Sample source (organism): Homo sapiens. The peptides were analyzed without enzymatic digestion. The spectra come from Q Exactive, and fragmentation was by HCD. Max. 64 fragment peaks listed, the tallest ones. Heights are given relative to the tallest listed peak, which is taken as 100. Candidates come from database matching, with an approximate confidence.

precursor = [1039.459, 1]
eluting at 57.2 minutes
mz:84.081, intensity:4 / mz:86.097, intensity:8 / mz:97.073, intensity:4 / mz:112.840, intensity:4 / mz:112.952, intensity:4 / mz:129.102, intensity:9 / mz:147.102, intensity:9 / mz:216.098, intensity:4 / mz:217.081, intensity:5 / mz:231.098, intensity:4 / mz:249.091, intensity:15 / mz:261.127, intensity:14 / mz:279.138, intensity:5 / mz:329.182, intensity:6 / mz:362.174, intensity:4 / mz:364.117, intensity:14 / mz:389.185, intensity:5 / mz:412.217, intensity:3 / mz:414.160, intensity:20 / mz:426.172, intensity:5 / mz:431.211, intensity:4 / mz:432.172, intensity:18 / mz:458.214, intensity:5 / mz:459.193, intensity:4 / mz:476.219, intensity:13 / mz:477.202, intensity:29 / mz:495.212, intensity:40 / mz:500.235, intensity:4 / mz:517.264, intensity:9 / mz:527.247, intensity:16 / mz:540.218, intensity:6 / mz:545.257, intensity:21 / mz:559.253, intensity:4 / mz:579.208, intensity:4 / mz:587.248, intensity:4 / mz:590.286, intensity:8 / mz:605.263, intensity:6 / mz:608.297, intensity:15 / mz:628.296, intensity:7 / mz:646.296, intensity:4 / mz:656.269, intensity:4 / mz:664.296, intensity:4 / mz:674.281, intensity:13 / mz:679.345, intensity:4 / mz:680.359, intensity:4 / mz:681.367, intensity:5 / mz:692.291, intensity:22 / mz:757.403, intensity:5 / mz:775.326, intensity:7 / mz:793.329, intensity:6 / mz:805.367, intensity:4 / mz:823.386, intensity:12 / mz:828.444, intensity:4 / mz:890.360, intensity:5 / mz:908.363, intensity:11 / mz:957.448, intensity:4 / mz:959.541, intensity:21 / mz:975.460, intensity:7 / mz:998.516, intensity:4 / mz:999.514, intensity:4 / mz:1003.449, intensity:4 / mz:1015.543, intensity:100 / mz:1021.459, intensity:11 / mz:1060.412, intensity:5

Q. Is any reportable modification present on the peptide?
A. Yes, modified as follows: oxidation on M7.

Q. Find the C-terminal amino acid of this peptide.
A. L/I (leucine or isoleucine).

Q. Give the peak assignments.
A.
495.212,y4
608.297,y5 +I
823.386,y8 +SGA
217.081,b2 +SE
432.172,b5 +SGA
545.257,b6 +I
692.291,b7 +M(ox)
908.363,b9 +TD
431.211,y4-CH4SO
477.202,y4-H2O
590.286,y5-H2O
805.367,y8-H2O
414.160,b5-H2O
527.247,b6-H2O
628.296,b7-CH4SO
674.281,b7-H2O
775.326,b8-H2O
890.360,b9-H2O
517.264,a6
664.296,a7
975.460,precursor-CH4SO
1021.459,precursor-H2O
216.098,internal-SGA
329.182,internal-SGAI
362.174,internal-IM(ox)T
364.117,internal-M(ox)TD
389.185,internal-GAIM(ox)
86.097,Imm-L/I

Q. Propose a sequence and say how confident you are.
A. SESGAIM(ox)TDL (prob. 99%)

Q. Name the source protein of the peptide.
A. Phosducin-like protein 3 (PDCL3, Q9H2J4), residues 199 to 208.